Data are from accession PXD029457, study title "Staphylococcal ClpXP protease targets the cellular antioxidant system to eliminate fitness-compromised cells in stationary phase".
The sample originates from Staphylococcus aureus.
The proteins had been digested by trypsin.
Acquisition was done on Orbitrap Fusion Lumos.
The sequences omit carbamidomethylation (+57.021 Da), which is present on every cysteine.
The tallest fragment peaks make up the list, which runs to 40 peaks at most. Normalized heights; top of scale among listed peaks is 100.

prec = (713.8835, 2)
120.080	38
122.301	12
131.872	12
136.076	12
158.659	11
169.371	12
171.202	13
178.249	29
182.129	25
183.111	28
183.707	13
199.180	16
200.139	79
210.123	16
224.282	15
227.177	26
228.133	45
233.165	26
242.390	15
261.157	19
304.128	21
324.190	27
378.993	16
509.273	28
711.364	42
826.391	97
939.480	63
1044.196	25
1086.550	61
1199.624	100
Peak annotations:
ion	m/z
y4	509.273
y6	711.364
y7	826.391
y8	939.480
y9	1086.550
y10	1199.624
b2	228.133
b2-H2O	210.123
b3-NH3	324.190
a2	200.139
internal-IF-CO	233.165
internal-IF	261.157
Imm-F	120.080
Rank 1: QVIFLDTTTNFK
Conf.: confident, 99%
Competing matches: none
Modified residues: none
Theoretical neutral mass: 1425.7504 Da
Precursor error: +1.4 ppm
Matched intensity: 68%
Backbone bonds with an ion: 6 of 11
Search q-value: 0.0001
From protein: Large ribosomal subunit protein bL31B (rpmE2, P66195)
Position in protein: 11-22
Taxon: Staphylococcus aureus
Observed mass: 1425.752 Da
Termini: one end was not made by the enzyme
Residues the ladder does not order: Q1-V2, T9-K12